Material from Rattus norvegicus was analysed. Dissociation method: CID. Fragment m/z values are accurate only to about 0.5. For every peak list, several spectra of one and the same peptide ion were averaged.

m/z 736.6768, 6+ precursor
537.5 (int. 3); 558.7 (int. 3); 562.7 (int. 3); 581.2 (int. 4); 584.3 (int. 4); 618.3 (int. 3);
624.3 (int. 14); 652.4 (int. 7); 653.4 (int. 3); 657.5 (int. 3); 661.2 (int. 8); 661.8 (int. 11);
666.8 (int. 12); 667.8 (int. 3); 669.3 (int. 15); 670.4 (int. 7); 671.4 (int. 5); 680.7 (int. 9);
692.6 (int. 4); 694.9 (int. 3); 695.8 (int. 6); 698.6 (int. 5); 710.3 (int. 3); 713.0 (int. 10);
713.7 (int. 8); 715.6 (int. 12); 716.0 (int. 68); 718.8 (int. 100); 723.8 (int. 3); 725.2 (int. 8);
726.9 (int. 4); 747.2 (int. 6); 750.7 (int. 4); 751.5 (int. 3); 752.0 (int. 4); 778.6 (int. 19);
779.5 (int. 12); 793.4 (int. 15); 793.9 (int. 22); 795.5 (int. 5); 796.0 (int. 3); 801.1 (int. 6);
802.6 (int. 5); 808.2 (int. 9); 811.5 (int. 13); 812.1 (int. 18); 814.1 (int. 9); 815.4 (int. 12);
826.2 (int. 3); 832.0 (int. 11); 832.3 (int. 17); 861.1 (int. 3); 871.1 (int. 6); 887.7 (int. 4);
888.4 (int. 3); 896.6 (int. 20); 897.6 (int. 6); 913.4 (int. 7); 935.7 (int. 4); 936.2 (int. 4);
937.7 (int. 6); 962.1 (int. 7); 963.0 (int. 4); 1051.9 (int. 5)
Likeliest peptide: DDNPNLPPFQRPEAEAMC(+57.02)TSFQENPTSFLGHYLHEVAR
Assignment confidence: 0.90
Alternative assignments: none
Modifications: carbamidomethylation on C18
Chemical formula: C193H284N54O62S2
Monoisotopic mass: 4414.0172 Da
Bonds covered: 5 of 37
Species: Rattus norvegicus
Residues the ladder does not order: D1-L6, P7-A16, T19-N24, P25-R38
Peak assignments: b16^2 at 896.6, y20^3 at 778.6, b6 at 669.3, y21^3 at 832.0, y14^2 at 814.1, b6+i at 670.4